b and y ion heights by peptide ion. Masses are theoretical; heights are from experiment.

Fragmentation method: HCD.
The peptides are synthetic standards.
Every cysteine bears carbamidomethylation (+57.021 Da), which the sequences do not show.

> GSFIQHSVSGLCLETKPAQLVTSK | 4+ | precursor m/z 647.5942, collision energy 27
1) [145.061, 21%] = b2
2) [147.113, 4%] = y1
3) [234.145, 8%] = y2
4) [274.176, 1%] = y5^2+
5) [292.129, 12%] = b3
6) [335.193, 16%] = y3
7) [405.213, 4%] = b4
8) [422.250, 9%] = y8^2+
9) [428.719, 6%] = b8^2+
10) [434.261, 6%] = y4
11) [438.926, 2%] = y12^3+
12) [472.235, 2%] = b9^2+
13) [486.298, 6%] = y9^2+
14) [492.269, 29%] = y13^3+
15) [500.746, 4%] = b10^2+
16) [529.964, 5%] = y14^3+
17) [536.822, 22%] = y10^2+
18) [547.345, 5%] = y5
19) [548.971, 2%] = y15^3+
20) [557.288, 6%] = b11^2+
21) [577.982, 8%] = y16^3+
22) [601.343, 41%] = y11^2+
23) [637.303, 6%] = b12^2+
24) [657.885, 81%] = y12^2+
25) [670.331, 4%] = b6
26) [675.404, 3%] = y6
27) [685.702, 22%] = y19^3+
28) [693.845, 1%] = b13^2+
29) [728.388, 12%] = y20^3+
30) [737.900, 100%] = y13^2+
31) [746.441, 2%] = y7
32) [757.363, 5%] = b7
33) [758.367, 4%] = b14^2+
34) [766.083, 53%] = y21^3+
35) [794.442, 10%] = y14^2+
36) [815.105, 63%] = y22^3+
37) [822.953, 23%] = y15^2+
38) [843.493, 44%] = y8
39) [856.431, 13%] = b8
40) [866.469, 63%] = y16^2+
41) [916.003, 8%] = y17^2+
42) [943.463, 5%] = b9
43) [959.519, 12%] = y18^2+
44) [971.588, 3%] = y9
45) [1000.485, 11%] = b10
46) [1021.012, 1%] = b19^2+
47) [1028.049, 9%] = y19^2+
48) [1072.636, 6%] = y10
49) [1113.569, 10%] = b11
50) [1201.679, 3%] = y11
51) [1273.599, 2%] = b12
52) [1314.763, 1%] = y12

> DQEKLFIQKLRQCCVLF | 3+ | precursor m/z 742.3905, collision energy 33
1) [166.086, 100%] = y1
2) [244.093, 68%] = b2
3) [279.170, 66%] = y2
4) [373.135, 36%] = b3
5) [381.195, 2%] = b6^2+
6) [437.737, 5%] = b7^2+
7) [501.230, 11%] = b4
8) [501.766, 4%] = b8^2+
9) [538.269, 2%] = y4
10) [612.323, 2%] = y9^2+
11) [614.314, 39%] = b5
12) [622.356, 3%] = b10^2+
13) [700.406, 7%] = b11^2+
14) [732.894, 2%] = y11^2+
15) [761.383, 37%] = b6
16) [764.436, 7%] = b12^2+
17) [806.429, 2%] = y12^2+
18) [844.451, 17%] = b13^2+
19) [862.971, 3%] = y13^2+
20) [874.467, 17%] = b7
21) [924.466, 40%] = b14^2+
22) [927.018, 4%] = y14^2+
23) [974.001, 40%] = b15^2+
24) [982.460, 5%] = y7
25) [991.539, 5%] = y15^2+
26) [1002.525, 5%] = b8
27) [1030.543, 8%] = b16^2+
28) [1095.544, 6%] = y8
29) [1223.639, 3%] = y9

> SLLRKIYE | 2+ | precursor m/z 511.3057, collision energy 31
1) [148.060, 37%] = y1
2) [201.123, 32%] = b2
3) [311.124, 100%] = y2
4) [356.247, 24%] = b6^2+
5) [411.248, 11%] = y6^2+
6) [437.779, 37%] = b7^2+
7) [467.790, 13%] = y7^2+
8) [470.309, 13%] = b4
9) [552.303, 4%] = y4
10) [598.404, 72%] = b5
11) [708.404, 21%] = y5
12) [711.488, 99%] = b6
13) [821.488, 75%] = y6
14) [874.551, 19%] = b7

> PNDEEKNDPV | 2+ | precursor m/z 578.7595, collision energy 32
1) [212.103, 24%] = b2
2) [215.139, 100%] = y2
3) [327.130, 21%] = b3
4) [330.166, 9%] = y3
5) [456.173, 13%] = b4
6) [471.694, 10%] = b8^2+
7) [520.220, 6%] = b9^2+
8) [572.304, 6%] = y5
9) [585.215, 13%] = b5
10) [701.346, 8%] = y6
11) [827.353, 7%] = b7
12) [942.380, 40%] = b8
13) [945.416, 7%] = y8
14) [1059.459, 22%] = y9

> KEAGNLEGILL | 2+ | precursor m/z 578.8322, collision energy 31
1) [132.102, 18%] = y1
2) [245.186, 51%] = y2
3) [329.182, 2%] = b3
4) [371.690, 5%] = b7^2+
5) [386.203, 2%] = b4
6) [400.201, 7%] = b8^2+
7) [456.743, 1%] = b9^2+
8) [500.246, 4%] = b5
9) [613.330, 10%] = b6
10) [742.373, 11%] = b7
11) [799.394, 71%] = b8
12) [912.479, 100%] = b9
13) [1025.563, 15%] = b10

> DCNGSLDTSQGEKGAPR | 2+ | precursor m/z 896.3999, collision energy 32
1) [175.119, 27%] = y1
2) [272.172, 77%] = y2
3) [276.065, 60%] = b2
4) [343.209, 20%] = y3
5) [390.108, 17%] = b3
6) [400.230, 87%] = y4
7) [447.129, 30%] = b4
8) [515.767, 23%] = y10^2+
9) [528.325, 63%] = y5
10) [573.281, 13%] = y11^2+
11) [714.389, 77%] = y7
12) [758.871, 33%] = y15^2+
13) [762.272, 17%] = b7
14) [838.886, 30%] = y16^2+
15) [842.448, 33%] = y8
16) [929.480, 83%] = y9
17) [1030.528, 100%] = y10
18) [1145.555, 100%] = y11
19) [1258.639, 67%] = y12
20) [1345.671, 27%] = y13
21) [1402.692, 33%] = y14
22) [1516.735, 20%] = y15

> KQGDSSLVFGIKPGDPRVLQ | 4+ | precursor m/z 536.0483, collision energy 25
1) [147.076, 37%] = y1
2) [260.160, 2%] = y2
3) [306.695, 6%] = y5^2+
4) [358.682, 6%] = b7^2+
5) [408.217, 8%] = b8^2+
6) [442.922, 22%] = y12^3+
7) [475.945, 7%] = y13^3+
8) [481.751, 1%] = b9^2+
9) [505.293, 4%] = y9^2+
10) [516.241, 2%] = b5
11) [561.835, 3%] = y10^2+
12) [590.346, 49%] = y11^2+
13) [603.273, 13%] = b6
14) [612.383, 24%] = y5
15) [663.880, 100%] = y12^2+
16) [665.706, 3%] = b19^3+
17) [713.414, 21%] = y13^2+
18) [716.357, 54%] = b7
19) [765.402, 7%] = b15^2+
20) [815.426, 19%] = b8
21) [881.484, 8%] = y8

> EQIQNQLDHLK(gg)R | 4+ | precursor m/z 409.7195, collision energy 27
1) [175.119, 27%] = y1
2) [258.108, 59%] = b2
3) [334.204, 65%] = y4^2+
4) [371.193, 28%] = b3
5) [391.717, 84%] = y5^2+
6) [417.257, 29%] = y2
7) [448.259, 100%] = y6^2+
8) [499.251, 10%] = b4
9) [512.288, 14%] = y7^2+
10) [530.341, 49%] = y3
11) [569.310, 39%] = y8^2+
12) [633.339, 16%] = y9^2+
13) [667.400, 26%] = y4
14) [782.427, 18%] = y5
15) [895.511, 9%] = y6

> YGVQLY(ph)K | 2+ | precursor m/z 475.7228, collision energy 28
1) [147.113, 5%] = y1
2) [221.092, 55%] = b2
3) [316.146, 2%] = y4^2+
4) [320.160, 10%] = b3
5) [365.680, 10%] = y5^2+
6) [390.142, 42%] = y2
7) [448.219, 3%] = b4
8) [503.227, 62%] = y3
9) [561.303, 2%] = b5
10) [631.285, 31%] = y4
11) [730.354, 34%] = y5
12) [787.375, 100%] = y6

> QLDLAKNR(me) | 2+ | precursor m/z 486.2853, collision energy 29
1) [189.135, 19%] = y1
2) [242.150, 9%] = b2
3) [251.658, 3%] = y4^2+
4) [303.178, 20%] = y2
5) [308.200, 22%] = y5^2+
6) [357.177, 9%] = b3
7) [365.714, 24%] = y6^2+
8) [422.256, 17%] = y7^2+
9) [431.272, 44%] = y3
10) [470.261, 1%] = b4
11) [502.310, 72%] = y4
12) [615.394, 31%] = y5
13) [730.421, 100%] = y6
14) [843.505, 9%] = y7

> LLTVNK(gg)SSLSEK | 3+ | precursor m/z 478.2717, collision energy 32
1) [147.113, 22%] = y1
2) [227.175, 44%] = b2
3) [276.155, 14%] = y2
4) [282.155, 1%] = y5^2+
5) [328.223, 9%] = b3
6) [363.187, 49%] = y3
7) [446.740, 22%] = y7^2+
8) [476.271, 21%] = y4
9) [503.762, 40%] = y8^2+
10) [553.296, 16%] = y9^2+
11) [563.304, 54%] = y5
12) [603.820, 22%] = y10^2+
13) [650.336, 100%] = y6
14) [660.362, 8%] = y11^2+
15) [892.473, 27%] = y7
16) [1006.516, 57%] = y8
17) [1105.585, 8%] = y9
18) [1206.632, 1%] = y10

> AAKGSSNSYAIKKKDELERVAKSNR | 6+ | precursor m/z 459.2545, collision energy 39
1) [143.081, 12%] = b2
2) [175.119, 100%] = y1
3) [271.176, 6%] = b3
4) [288.167, 3%] = y5^2+
5) [289.162, 10%] = y2
6) [308.656, 1%] = b7^2+
7) [328.198, 8%] = b4
8) [376.194, 30%] = y3
9) [401.226, 3%] = y10^3+
10) [415.230, 12%] = b5
11) [415.751, 20%] = y7^2+
12) [480.273, 16%] = y8^2+
13) [482.267, 2%] = y12^3+
14) [502.262, 12%] = b6
15) [504.289, 14%] = y4
16) [524.965, 19%] = y13^3+
17) [536.815, 40%] = y9^2+
18) [567.664, 35%] = y14^3+
19) [575.326, 21%] = y5
20) [601.336, 66%] = y10^2+
21) [605.358, 10%] = y15^3+
22) [616.305, 8%] = b7
23) [629.037, 11%] = y16^3+
24) [658.849, 68%] = y11^2+
25) [674.394, 19%] = y6
26) [683.392, 3%] = y17^3+
27) [703.337, 4%] = b8
28) [722.897, 86%] = y12^2+
29) [779.428, 7%] = y20^3+
30) [786.944, 72%] = y13^2+
31) [792.440, 3%] = b22^3+
32) [850.992, 25%] = y14^2+
33) [907.534, 4%] = y15^2+
34) [943.053, 5%] = y16^2+
35) [1288.693, 2%] = b24^2+

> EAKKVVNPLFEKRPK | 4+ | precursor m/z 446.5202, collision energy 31
1) [147.113, 7%] = y1
2) [244.166, 12%] = y2
3) [264.684, 17%] = y4^2+
4) [329.206, 2%] = y5^2+
5) [338.875, 24%] = y8^3+
6) [376.225, 12%] = b10^3+
7) [400.267, 19%] = y3
8) [402.740, 29%] = y6^2+
9) [433.758, 5%] = b8^2+
10) [459.282, 19%] = y7^2+
11) [485.633, 5%] = y12^3+
12) [507.808, 100%] = y8^2+
13) [528.362, 24%] = y4
14) [546.323, 17%] = b14^3+
15) [552.010, 2%] = y14^3+
16) [564.830, 24%] = y9^2+
17) [614.364, 7%] = y10^2+
18) [657.404, 14%] = y5
19) [663.898, 2%] = y11^2+
20) [727.946, 2%] = y12^2+
21) [804.473, 21%] = y6
22) [917.557, 5%] = y7

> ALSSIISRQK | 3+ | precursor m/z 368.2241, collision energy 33
1) [147.113, 22%] = y1
2) [185.128, 12%] = b2
3) [316.198, 8%] = y5^2+
4) [372.740, 5%] = y6^2+
5) [416.256, 7%] = y7^2+
6) [431.272, 6%] = y3
7) [459.772, 12%] = y8^2+
8) [518.305, 72%] = y4
9) [631.389, 100%] = y5
10) [744.473, 21%] = y6
11) [831.505, 10%] = y7